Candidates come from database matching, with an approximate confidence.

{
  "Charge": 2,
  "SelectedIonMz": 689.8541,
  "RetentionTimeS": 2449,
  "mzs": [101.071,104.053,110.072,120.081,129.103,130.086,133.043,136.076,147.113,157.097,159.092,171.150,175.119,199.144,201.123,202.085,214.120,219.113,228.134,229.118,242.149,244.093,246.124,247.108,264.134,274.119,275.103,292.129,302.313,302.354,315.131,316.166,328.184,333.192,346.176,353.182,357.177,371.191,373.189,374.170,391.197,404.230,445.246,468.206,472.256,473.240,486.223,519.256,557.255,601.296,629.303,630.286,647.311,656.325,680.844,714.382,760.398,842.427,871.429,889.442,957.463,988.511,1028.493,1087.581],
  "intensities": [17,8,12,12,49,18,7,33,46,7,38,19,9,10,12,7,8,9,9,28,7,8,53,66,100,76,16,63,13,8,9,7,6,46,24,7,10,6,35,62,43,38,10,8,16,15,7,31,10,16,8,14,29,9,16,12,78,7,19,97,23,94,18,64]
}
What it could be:
- QYVVELQDAWK, confident
Elemental formula: C64H95N15O19
Calculated mass: 1377.6929 Da
Precursor mass error: +0.6 ppm
Matched intensity: 81%
Backbone bonds with an ion: 9 of 10
From protein: RNA helicase (QR46_3743, A0A132NQ69)
Precursor neutral mass: 1377.694 Da
Order taken from the database: Q1-Y2
Identified fragments:
101.07 → a1
129.10 → y1-H2O
130.09 → y1-NH3
136.08 → imm Y
147.11 → y1
159.09 → imm W
171.15 → int(VV-CO)
199.14 → int(VV)
201.12 → int(VE-CO)
229.12 → int(VE)
242.15 → int(LQ)
244.09 → int(QD)
264.13 → a2
274.12 → b2-H2O
275.10 → b2-NH3
292.13 → b2
315.13 → int(QDA)
316.17 → y2-NH3
328.18 → int(VVE)
333.19 → y2
353.18 → int(ELQ-H2O)
357.18 → int(LQD)
371.19 → int(ELQ)
373.19 → b3-H2O
374.17 → b3-NH3
391.20 → b3
404.23 → y3
472.26 → b4-H2O
473.24 → b4-NH3
486.22 → int(ELQD)
519.26 → y4
601.30 → b5-H2O
629.30 → y5-H2O
630.29 → y5-NH3
647.31 → y5
680.84 → precursor-H2O++
714.38 → b6-H2O
760.40 → y6
871.43 → y7-H2O
889.44 → y7
957.46 → b8-H2O
988.51 → y8
1087.58 → y9

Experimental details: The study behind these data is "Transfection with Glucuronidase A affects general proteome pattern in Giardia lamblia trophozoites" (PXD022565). The sample was prepared from Giardia duodenalis assemblage B. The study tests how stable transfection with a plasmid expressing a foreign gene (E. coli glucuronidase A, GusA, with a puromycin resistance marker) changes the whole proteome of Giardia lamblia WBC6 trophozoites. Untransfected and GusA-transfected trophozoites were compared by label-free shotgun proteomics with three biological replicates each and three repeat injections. Conditions of this sample: strain: WBC6; material: trophozoites; genotype: wild type (untransfected); medium: modified TYI-S-33. Cleaved with trypsin. Instrument = Q Exactive HF; fragmentation = HCD.